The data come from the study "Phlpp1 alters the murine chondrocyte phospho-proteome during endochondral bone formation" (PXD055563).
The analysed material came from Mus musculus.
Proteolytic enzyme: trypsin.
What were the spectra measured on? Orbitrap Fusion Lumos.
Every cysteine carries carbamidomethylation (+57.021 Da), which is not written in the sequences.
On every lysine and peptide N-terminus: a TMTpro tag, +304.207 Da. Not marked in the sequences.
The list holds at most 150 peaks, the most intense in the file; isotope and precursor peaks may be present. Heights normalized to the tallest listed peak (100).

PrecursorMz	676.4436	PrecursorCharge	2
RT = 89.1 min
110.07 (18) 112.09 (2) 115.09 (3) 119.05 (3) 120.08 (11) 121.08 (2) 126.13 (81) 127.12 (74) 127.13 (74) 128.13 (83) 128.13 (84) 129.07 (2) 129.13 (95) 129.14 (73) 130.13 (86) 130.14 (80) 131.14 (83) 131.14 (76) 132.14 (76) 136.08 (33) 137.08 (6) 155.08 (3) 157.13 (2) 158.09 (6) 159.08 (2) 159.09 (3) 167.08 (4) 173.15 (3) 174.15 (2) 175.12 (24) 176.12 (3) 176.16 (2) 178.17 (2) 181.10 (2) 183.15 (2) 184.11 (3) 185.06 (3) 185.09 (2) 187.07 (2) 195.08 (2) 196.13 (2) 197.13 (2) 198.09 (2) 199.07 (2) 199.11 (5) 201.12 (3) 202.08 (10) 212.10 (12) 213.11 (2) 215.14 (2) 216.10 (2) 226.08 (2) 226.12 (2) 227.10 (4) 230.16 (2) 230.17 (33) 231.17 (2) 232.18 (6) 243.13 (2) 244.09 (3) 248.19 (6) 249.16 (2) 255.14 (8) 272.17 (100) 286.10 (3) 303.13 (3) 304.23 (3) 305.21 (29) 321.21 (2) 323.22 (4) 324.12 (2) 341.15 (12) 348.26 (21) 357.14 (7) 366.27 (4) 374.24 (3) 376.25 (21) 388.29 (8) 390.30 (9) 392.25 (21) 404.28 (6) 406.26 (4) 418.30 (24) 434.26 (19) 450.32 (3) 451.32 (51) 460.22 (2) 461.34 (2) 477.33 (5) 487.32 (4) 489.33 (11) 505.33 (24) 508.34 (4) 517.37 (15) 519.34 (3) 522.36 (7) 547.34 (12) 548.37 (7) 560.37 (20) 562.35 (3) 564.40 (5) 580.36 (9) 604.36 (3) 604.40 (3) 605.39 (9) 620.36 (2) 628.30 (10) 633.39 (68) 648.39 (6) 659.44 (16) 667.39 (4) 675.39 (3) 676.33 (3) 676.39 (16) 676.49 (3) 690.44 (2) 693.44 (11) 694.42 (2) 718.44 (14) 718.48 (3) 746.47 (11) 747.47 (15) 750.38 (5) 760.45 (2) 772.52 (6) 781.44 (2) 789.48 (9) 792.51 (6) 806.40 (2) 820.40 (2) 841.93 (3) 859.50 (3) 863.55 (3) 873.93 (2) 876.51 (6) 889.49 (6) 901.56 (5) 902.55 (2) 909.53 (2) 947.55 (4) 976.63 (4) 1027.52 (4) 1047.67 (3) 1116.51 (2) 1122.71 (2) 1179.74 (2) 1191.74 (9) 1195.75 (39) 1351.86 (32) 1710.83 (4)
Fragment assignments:
451.32 → y_1
580.36 → y_2
693.44 → y_3
792.51 → y_4
863.55 → y_5
976.63 → y_6
376.25 → b_1
489.33 → b_2
560.37 → b_3
659.44 → b_4
772.52 → b_5
901.56 → b_6
562.35 → y_2-H2O
348.26 → a_1
461.34 → a_2
305.21 → cleaved tag
126.13 → reporter
127.12 → reporter
127.13 → reporter
128.13 → reporter
128.13 → reporter
129.13 → reporter
129.14 → reporter
130.13 → reporter
130.14 → reporter
131.14 → reporter
131.14 → reporter
132.14 → reporter
Best candidate: ALAVLEK - 0.90; else ALAVIEK - 0.05
These differ only by I and L, which have the same mass.
Chemical formula: C50[13C]14H112N10[15N]4O16 | Calculated monoisotopic mass: 1350.8732 Da | Precursor error: -0.4 ppm | Matched intensity: 56% | Bonds covered: 6 of 6